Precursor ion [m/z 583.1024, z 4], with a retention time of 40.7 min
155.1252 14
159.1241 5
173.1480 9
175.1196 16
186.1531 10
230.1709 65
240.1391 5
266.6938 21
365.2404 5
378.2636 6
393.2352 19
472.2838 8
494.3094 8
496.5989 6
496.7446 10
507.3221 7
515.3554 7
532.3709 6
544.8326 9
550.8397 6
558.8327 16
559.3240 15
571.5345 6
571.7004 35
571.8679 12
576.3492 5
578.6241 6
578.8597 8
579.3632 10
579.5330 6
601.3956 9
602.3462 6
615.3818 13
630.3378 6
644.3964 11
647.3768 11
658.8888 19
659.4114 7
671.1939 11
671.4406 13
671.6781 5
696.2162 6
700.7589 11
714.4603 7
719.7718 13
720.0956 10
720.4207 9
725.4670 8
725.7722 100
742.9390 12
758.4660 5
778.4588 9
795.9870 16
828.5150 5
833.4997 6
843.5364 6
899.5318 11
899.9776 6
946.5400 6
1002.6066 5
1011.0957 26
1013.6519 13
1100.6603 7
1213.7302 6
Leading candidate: (+229.16)-GQGSAK(+229.16)ELSPAALEK(+229.16)R
Certainty: 0.99
Competing matches: none close
Mods: a TMT 6/10/11-plex tag on the N-terminus, a TMT 6/10/11-plex tag on K6 and a TMT 6/10/11-plex tag on K15
Calculated monoisotopic mass: 2328.3734 Da
Matched intensity: 36%
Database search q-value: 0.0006
From protein: Surfeit locus protein 6 (SURF6, O75683)
Protein's organism: Homo sapiens
Residues the ladder does not order: G1-G3, S4-A5, P10-A11, L13-E14
Explained peaks: 175.1196 is y1; 532.3709 is y2; 266.6938 is y2²⁺; 1013.6519 is y7; 507.3221 is y7²⁺; 1100.6603 is y8; 550.8397 is y8²⁺; 1213.7302 is y9; 472.2838 is b3; 630.3378 is b5; 494.3094 is b6²⁺; 558.8327 is b7²⁺; 615.3818 is b8²⁺; 658.8888 is b9²⁺; 742.9390 is b11²⁺; 778.4588 is b12²⁺; 899.5318 is b14²⁺; 515.3554 is y2-NH3; 644.3964 is y3-NH3; 828.5150 is y5-NH3; 602.3462 is a5; 230.1709 is whole tag

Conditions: The study's record names Homo sapiens and Rattus norvegicus. Protein digestion was performed with Arg-C. Acquisition details: instrument Orbitrap Fusion Lumos, fragmentation HCD.